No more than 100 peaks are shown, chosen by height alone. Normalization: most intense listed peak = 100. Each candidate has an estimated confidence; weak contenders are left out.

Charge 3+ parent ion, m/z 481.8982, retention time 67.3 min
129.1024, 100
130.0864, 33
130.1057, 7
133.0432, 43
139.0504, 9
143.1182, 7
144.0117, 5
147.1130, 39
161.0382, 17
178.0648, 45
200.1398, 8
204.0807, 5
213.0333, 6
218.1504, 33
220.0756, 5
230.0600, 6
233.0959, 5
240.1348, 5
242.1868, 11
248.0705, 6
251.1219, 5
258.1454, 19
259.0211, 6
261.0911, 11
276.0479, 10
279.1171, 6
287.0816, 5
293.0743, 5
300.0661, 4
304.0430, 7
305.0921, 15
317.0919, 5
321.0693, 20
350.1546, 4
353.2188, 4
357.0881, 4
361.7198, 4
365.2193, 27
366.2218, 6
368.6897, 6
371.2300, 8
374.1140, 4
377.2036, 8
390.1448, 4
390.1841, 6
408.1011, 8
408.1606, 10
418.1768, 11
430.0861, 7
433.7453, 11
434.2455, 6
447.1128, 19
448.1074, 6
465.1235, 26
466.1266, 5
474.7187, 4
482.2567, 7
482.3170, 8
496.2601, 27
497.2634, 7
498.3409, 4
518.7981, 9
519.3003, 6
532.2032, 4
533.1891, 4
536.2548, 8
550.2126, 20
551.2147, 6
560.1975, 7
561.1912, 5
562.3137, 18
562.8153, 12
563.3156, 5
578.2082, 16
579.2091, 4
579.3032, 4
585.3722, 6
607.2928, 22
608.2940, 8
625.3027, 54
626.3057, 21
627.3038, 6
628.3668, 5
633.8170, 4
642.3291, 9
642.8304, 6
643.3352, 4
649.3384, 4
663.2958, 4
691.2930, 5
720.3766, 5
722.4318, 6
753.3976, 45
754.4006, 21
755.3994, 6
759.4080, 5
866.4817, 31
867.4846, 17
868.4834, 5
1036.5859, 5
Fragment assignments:
| m/z | ion |
|---|---|
| 147.1130 | y(1) |
| 218.1504 | y(2) |
| 365.2193 | y(3) |
| 496.2601 | y(4) |
| 625.3027 | y(5) |
| 753.3976 | y(6) |
| 377.2036 | y(6)(2+) |
| 866.4817 | y(7) |
| 433.7453 | y(7)(2+) |
| 1036.5859 | y(9) |
| 518.7981 | y(9)(2+) |
| 562.3137 | y(10)(2+) |
| 642.3291 | y(11)(2+) |
| 321.0693 | b(2) |
| 408.1011 | b(3) |
| 465.1235 | b(4) |
| 578.2082 | b(5) |
| 691.2930 | b(6) |
| 474.7187 | b(8)(2+) |
| 129.1024 | y(1)-18 |
| 130.0864 | y(1)-17 |
| 200.1398 | y(2)-18 |
| 607.2928 | y(5)-18 |
| 368.6897 | y(6)-17(2+) |
| 633.8170 | y(11)-17(2+) |
| 447.1128 | b(4)-18 |
| 560.1975 | b(5)-18 |
| 133.0432 | a(1) |
| 293.0743 | a(2) |
| 550.2126 | a(5) |
| 663.2958 | a(6) |
| 220.0756 | internal-C[Carbamidomethyl]S-28 |
| 230.0600 | internal-C[Carbamidomethyl]S-18 |
| 233.0959 | internal-EM-28 |
| 240.1348 | internal-KE-18 |
| 242.1868 | internal-LK |
| 248.0705 | internal-C[Carbamidomethyl]S |
| 251.1219 | internal-MF-28 |
| 258.1454 | internal-KE |
| 261.0911 | internal-EM |
| 279.1171 | internal-MF |
| 287.0816 | internal-C[Carbamidomethyl]SG-18 |
| 305.0921 | internal-C[Carbamidomethyl]SG |
| 350.1546 | internal-MFA |
| 353.2188 | internal-LKE-18 |
| 371.2300 | internal-LKE |
| 408.1606 | internal-EMF |
| 418.1768 | internal-C[Carbamidomethyl]SGI |
| 536.2548 | internal-KEMF |
| 130.1057 | y(1)-18 iso1 |
| 366.2218 | y(3) iso1 |
| 434.2455 | y(7)(2+) iso1 |
| 466.1266 | b(4) iso1 |
| 497.2634 | y(4) iso1 |
| 519.3003 | y(9)(2+) iso1 |
| 551.2147 | a(5) iso1 |
| 562.8153 | y(10)(2+) iso1 |
| 563.3156 | y(10)(2+) iso2 |
| 579.2091 | b(5) iso1 |
| 608.2940 | y(5)-18 iso1 |
| 626.3057 | y(5) iso1 |
| 627.3038 | y(5) iso2 |
| 642.8304 | y(11)(2+) iso1 |
| 643.3352 | y(11)(2+) iso2 |
| 754.4006 | y(6) iso1 |
| 755.3994 | y(6) iso2 |
| 867.4846 | y(7) iso1 |
| 868.4834 | y(7) iso2 |
Proposed peptides: {"C[Carbamidomethyl]C[Carbamidomethyl]SGILKEMFAK": "high"}
Mods: carbamidomethylation on C1 and carbamidomethylation on C2
Chemical formula: C61H102N16O18S3
Calculated mass: 1442.6720 Da
Share of listed intensity explained: 81%
From protein: Bromodomain-containing protein 4 (BRD4, O60885)
Species: Homo sapiens
Neutral mass: 1442.673 Da
Order not fixed by the main ion series: none

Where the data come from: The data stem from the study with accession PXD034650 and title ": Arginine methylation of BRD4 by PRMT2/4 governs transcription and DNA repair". Sample: Homo sapiens. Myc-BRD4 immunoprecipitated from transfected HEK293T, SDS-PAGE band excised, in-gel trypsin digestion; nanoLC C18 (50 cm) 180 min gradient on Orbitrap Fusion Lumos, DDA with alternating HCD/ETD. Recorded for this sample: strain: HEK293T; material: Myc-BRD4 immunoprecipitate gel band; genotype: overexpression of Myc-BRD4. Peptides were produced with trypsin as the protease. The measurements used Orbitrap Fusion Lumos as the mass spectrometer and HCD for fragmentation.